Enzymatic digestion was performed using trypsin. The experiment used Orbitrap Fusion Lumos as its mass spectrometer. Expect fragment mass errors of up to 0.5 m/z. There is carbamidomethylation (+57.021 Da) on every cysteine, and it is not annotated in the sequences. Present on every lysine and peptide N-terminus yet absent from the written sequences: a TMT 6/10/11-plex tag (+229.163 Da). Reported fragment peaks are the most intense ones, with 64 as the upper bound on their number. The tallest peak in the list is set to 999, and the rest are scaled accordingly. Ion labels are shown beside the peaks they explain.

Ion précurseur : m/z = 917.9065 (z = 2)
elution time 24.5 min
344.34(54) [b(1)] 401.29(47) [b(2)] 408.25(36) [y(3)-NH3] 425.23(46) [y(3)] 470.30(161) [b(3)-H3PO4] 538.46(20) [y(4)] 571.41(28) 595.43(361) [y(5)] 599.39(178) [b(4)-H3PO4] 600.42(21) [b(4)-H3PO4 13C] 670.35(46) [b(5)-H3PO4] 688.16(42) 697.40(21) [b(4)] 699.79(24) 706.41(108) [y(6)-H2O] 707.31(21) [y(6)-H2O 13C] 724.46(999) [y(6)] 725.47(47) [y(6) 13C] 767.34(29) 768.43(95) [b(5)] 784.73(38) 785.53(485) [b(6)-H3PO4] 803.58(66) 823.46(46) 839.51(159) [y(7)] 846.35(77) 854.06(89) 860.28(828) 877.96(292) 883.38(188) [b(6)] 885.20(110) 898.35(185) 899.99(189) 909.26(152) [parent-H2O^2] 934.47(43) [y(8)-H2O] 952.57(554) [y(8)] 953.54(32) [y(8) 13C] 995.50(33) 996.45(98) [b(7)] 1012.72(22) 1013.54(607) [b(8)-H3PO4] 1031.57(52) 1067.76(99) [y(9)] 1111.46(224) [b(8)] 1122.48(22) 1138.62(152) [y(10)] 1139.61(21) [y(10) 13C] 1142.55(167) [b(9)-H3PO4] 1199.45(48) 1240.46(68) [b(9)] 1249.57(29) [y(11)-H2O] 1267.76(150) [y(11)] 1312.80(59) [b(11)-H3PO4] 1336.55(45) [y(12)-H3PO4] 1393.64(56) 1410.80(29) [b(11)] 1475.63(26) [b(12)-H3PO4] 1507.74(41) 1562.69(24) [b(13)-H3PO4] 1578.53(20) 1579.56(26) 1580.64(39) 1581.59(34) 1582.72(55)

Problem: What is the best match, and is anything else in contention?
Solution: NGS[+79.9663]EADIDEGLYSR 99%

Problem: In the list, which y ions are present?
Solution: y3, y4, y5, y6, y7, y8, y9, y10 and y11.